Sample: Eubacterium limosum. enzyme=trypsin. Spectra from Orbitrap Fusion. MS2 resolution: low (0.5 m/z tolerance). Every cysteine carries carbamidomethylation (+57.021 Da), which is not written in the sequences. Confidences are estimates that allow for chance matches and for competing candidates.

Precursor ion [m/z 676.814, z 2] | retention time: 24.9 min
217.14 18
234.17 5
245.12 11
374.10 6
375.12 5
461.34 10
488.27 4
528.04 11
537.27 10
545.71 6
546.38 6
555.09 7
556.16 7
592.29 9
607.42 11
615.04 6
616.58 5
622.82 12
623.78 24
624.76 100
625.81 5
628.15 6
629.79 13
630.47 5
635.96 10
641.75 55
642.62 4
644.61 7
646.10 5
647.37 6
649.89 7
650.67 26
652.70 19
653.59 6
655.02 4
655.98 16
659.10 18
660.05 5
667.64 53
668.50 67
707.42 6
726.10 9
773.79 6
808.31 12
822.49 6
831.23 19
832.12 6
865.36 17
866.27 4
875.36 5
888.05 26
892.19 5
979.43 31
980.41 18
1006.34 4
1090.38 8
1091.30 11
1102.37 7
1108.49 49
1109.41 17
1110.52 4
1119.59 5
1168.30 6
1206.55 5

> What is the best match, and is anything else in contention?
MIENGTDMNLSK
Posterior probability: 99%

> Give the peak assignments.
parent-H2O++ 667.64, y10 1108.49, y9 979.43, a2 or y2-NH3 217.14, y9 isotope 980.41, y10 isotope 1109.41, y8 865.36, y7 808.31, b2 245.12, y4 461.34, y5 592.29, y10-H2O 1090.38, b10-NH3 1102.37, b3 374.10, y6 707.42, b8 892.19, b10 1119.59, y2 234.17, b11 1206.55, b8-NH3 875.36, y8 isotope 866.27, b4 488.27, b9 1006.34

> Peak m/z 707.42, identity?
m/z: 707.42 | Ion: y6 | Description: the last 6 residues (DMNLSK), charge 1+

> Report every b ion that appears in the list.
b2, b3, b4, b8, b9, b10 and b11.

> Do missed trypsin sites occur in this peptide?
None.